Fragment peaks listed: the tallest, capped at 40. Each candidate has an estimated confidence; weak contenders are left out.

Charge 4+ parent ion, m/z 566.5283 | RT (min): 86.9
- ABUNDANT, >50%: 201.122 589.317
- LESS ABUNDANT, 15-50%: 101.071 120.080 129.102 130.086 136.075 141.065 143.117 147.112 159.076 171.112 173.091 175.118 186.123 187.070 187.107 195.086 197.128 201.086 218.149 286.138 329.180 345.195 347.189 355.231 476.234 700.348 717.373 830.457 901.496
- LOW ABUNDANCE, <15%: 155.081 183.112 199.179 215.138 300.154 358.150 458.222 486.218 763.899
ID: LEENIKTAEEQGELAFQDAK
Match confidence: 60%
Observed mass: 2262.084 Da
Fragment ions:
201.122,y2-NH3
129.102,y1-H2O
147.112,y1
120.080,imm. F
218.149,y2
130.086,y1-NH3
101.071,imm. Q
458.222,a4
215.138,a2
300.154,internal GEL
486.218,b4

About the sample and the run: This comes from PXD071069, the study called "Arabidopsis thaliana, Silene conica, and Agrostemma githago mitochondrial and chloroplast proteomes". The study asks how loss of mitochondrial tRNA and ribosomal protein genes has reshaped the mitochondrial translation machinery, by comparing proteomes of purified mitochondria, purified chloroplasts and total leaf tissue across flowering plants with different mitochondrial gene content. Two biological replicates were taken per species and sample type. This subset holds the Arabidopsis thaliana purified chloroplast replicates. Recorded for this sample: organism: Arabidopsis thaliana; strain: Col-0; material: purified chloroplasts from rosette leaves; time: about 9 weeks after sowing; medium: potting mix, short day (10 h light); extract: PreOmics iST lysis, S-trap tryptic digest. The protease used was trypsin. Acquired on Q Exactive HF with HCD.